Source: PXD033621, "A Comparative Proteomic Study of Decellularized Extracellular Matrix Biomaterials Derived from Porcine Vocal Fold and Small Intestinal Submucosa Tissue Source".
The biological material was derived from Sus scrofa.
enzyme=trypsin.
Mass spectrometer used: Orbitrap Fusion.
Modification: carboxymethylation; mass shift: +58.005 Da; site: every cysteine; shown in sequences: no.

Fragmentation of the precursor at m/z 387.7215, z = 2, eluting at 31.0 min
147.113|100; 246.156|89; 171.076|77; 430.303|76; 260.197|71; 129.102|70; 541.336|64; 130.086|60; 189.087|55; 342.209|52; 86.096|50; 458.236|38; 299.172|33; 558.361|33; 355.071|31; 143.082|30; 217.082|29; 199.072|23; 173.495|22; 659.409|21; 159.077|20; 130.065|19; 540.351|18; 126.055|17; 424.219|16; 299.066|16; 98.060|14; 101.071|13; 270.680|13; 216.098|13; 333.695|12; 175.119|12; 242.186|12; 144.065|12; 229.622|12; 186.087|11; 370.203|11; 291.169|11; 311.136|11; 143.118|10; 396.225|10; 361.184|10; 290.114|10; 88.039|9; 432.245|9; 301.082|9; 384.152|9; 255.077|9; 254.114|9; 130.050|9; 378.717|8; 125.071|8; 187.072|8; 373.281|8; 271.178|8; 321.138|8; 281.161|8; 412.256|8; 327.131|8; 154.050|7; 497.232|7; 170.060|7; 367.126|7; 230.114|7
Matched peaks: 147.113 is y1, 260.197 is y2, 373.281 is y3, 430.303 is y4, 558.361 is y5, 130.050 is b1, 217.082 is b2, 129.102 is y1-H2O, 130.086 is y1-NH3, 242.186 is y2-H2O, 541.336 is y5-NH3, 199.072 is b2-H2O, 327.131 is b3-H2O, 384.152 is b4-H2O, 497.232 is b5-H2O, 189.087 is a2, 378.717 is prec-H2O(2+), 186.087 is internal-QG, 216.098 is internal-SQ, 299.172 is internal-QGI, 412.256 is internal-QGII, 86.096 is immonium L/I, 101.071 is immonium Q
Call: [+27.9949]-TSQGIIK, 0.65; alternatively TS[+27.9949]QGIIK, 0.15; alternatively T[+27.9949]SQGIIK, 0.10
The doubt is over which residue is modified.
Observed mass: 773.428 Da